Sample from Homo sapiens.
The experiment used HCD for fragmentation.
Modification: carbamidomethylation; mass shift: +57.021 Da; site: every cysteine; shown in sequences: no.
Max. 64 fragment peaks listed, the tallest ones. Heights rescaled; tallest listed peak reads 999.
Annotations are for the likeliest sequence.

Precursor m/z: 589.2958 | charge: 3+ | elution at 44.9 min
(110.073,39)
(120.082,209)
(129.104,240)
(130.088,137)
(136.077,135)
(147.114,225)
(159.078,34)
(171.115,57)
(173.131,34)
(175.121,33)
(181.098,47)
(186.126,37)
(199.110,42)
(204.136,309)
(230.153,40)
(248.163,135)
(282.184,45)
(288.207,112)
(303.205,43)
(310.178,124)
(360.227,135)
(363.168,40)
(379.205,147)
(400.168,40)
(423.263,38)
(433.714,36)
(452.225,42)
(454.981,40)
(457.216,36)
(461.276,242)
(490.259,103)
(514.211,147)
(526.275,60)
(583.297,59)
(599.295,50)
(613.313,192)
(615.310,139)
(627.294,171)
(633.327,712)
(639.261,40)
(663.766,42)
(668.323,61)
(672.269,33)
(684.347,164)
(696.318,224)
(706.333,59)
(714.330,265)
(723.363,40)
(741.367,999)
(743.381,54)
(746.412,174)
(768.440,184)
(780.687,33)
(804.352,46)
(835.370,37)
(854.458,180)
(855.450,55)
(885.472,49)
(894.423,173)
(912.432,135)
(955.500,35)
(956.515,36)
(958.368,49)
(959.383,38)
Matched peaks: y1 (147.114); y2 (248.163); y3 (379.205); y4 (526.275); y5 (613.313); y6 (684.347); y7 (741.367); y8 (854.458); y9 (955.500); b3 (400.168); b4 (514.211); b5 (627.294); b6 (714.330); b8 (912.432); y1-H2O (129.104); y1-NH3 (130.088); y2-H2O (230.153); y3-H2O²⁺ (181.098); y7-H2O (723.363); y14-H2O²⁺ (743.381); b6-H2O (696.318); b8-H2O (894.423); precursor-H2O³⁺ (583.297); AS internal (159.078); IG internal (171.115); PT internal (199.110); GASF internal (363.168); imm. H (110.073); imm. F (120.082)
Assignment: FDHNISPTIGASFMTK
Reliability: firm, 99%
Calculated monoisotopic mass: 1764.8505 Da; Error: +8.5 ppm; Explained intensity: 56%; Cleavages seen: 13 of 15; Organism: Homo sapiens; Neutral mass: 1764.866 Da